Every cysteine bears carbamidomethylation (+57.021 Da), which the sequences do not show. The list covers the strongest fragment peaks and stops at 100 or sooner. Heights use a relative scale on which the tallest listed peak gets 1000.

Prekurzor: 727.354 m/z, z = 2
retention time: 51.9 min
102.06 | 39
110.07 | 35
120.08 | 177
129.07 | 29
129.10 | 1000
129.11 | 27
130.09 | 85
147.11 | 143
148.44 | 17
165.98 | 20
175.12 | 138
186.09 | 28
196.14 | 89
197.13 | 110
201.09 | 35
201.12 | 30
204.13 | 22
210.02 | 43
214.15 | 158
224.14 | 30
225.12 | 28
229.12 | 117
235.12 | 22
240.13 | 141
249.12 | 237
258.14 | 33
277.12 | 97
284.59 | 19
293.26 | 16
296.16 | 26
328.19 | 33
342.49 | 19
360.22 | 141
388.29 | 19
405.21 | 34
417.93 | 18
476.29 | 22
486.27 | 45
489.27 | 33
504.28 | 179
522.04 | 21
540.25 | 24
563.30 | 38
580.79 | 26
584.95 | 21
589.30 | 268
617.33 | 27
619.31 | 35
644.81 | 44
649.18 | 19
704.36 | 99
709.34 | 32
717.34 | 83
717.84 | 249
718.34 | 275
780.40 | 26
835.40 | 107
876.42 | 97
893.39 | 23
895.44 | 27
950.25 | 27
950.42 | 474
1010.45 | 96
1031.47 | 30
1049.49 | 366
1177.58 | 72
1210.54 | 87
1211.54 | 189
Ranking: {"FEKVDMSQEGGVK": 0.99}
Calculated mass: 1452.6919 Da | Bonds covered: 9 of 12 | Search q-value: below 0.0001 | Protein match: Carbonic anhydrase (NEMVEDRAFT_v1g186479, A7S717) | Position in protein: 137-149 | Protein's organism: Nematostella vectensis | Precursor neutral mass: 1452.693 Da
Identified fragments: Imm-E (102.06), Imm-F (120.08), y1-18 (129.10), y1-17 (130.09), y1 (147.11), internal EK-18 (240.13), a2 (249.12), internal EK (258.14), b2 (277.12), y4 (360.22), b3 (405.21), a4 (476.29), b4-18 (486.27), y5 (489.27), b4 (504.28), y11-17^2+ (580.79), y11^2+ (589.30), y6 (617.33), b5 (619.31), y12-18^2+ (644.81), y7 (704.36), y8 (835.40), y9 (950.42), y10-18 (1031.47), y10 (1049.49), y11 (1177.58)

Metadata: Sample organism: Nematostella vectensis. Proteolysis was carried out with trypsin. Spectra from Q Exactive, fragmentation method HCD.